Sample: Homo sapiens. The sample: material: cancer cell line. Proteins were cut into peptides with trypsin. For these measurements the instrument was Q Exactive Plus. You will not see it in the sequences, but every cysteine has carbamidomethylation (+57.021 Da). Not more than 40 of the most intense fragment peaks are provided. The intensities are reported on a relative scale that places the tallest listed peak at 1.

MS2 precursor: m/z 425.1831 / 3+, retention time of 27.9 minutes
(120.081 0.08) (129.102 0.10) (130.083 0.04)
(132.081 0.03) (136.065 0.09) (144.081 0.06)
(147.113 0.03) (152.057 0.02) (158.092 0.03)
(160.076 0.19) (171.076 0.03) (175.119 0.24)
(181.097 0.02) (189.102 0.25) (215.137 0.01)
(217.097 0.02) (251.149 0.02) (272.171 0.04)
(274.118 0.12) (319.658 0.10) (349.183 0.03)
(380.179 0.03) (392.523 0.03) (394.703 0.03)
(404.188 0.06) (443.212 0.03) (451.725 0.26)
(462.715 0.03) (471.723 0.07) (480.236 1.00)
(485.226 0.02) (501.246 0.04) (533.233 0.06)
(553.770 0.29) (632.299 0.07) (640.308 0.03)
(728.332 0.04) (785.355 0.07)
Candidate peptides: {"S(+79.97)FGNRVENDR": "99%"}
Modifications: phosphorylation on S1
Formula: C48H77N18O21P
Calculated monoisotopic mass: 1272.5248 Da
Precursor error: +2.1 ppm
Bonds covered: 8 of 9
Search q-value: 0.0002
From protein: SR-related and CTD-associated factor 4 (SCAF4, O95104)
Location: 1004-1013
Observed mass: 1272.527 Da
Order not shown by the fragments: N8-D9
Fragment matches: [(120.081, "imm. F"), (158.092, "y1-NH3"), (175.119, "y1"), (217.097, "b2-H3PO4"), (274.118, "b3-H3PO4"), (392.523, "precursor-H3PO4^3"), (394.703, "y6^2"), (404.188, "y3"), (443.212, "y7-NH3^2"), (451.725, "y7^2"), (471.723, "y8-NH3^2"), (480.236, "y8^2"), (533.233, "y4"), (553.770, "y9^2"), (632.299, "y5")]